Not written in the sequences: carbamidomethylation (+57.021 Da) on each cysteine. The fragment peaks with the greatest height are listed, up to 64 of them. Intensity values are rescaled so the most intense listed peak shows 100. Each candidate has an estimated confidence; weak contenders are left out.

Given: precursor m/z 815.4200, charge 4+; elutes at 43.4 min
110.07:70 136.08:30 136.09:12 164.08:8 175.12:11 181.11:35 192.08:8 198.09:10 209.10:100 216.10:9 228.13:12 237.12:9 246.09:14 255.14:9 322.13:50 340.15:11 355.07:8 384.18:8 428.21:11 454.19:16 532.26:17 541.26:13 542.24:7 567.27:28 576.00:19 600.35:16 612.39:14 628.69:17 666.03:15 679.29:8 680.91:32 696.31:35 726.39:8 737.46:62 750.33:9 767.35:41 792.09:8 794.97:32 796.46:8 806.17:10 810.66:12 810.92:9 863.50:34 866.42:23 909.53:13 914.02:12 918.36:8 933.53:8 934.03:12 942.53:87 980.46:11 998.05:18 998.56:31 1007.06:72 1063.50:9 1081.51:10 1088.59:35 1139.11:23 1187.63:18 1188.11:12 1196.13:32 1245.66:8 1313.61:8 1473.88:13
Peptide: HAMNLEAVNTYEGTHDIHALILGRAITGIQ
ID confidence: good
Modified residues: none
Formula: C142H228N42O44S
Error: -3.3 ppm
Share of listed intensity explained: 43%
Backbone bonds with an ion: 9 of 29
Source protein: Glutaryl-CoA dehydrogenase, mitochondrial (GCDH, Q92947)
Position in protein: 403-432
Organism: Homo sapiens
Residues whose order the peaks leave open: H1-A2, Y11-Q30
Labelled peaks: Imm-H at 110.07 | Imm-Y at 136.08 | a(2) at 181.11 | NT-H2O internal at 198.09 | b(2) at 209.10 | NT internal at 216.10 | NL internal at 228.13 | MN internal at 246.09 | b(3)-H2O at 322.13 | b(3) at 340.15 | b(7)++ at 384.18 | NLEA internal at 428.21 | b(4) at 454.19 | b(10)-H2O++ at 532.26 | b(10)++ at 541.26 | b(5) at 567.27 | b(6)-NH3 at 679.29 | b(6) at 696.31 | b(7)-NH3 at 750.33 | b(7) at 767.35 | precursor-H2O++++ at 810.92 | b(8) at 866.42 | b(9) at 980.46 | b(10)-H2O at 1063.50 | b(10) at 1081.51

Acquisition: Taxonomy: Homo sapiens. Which fragmentation method? HCD.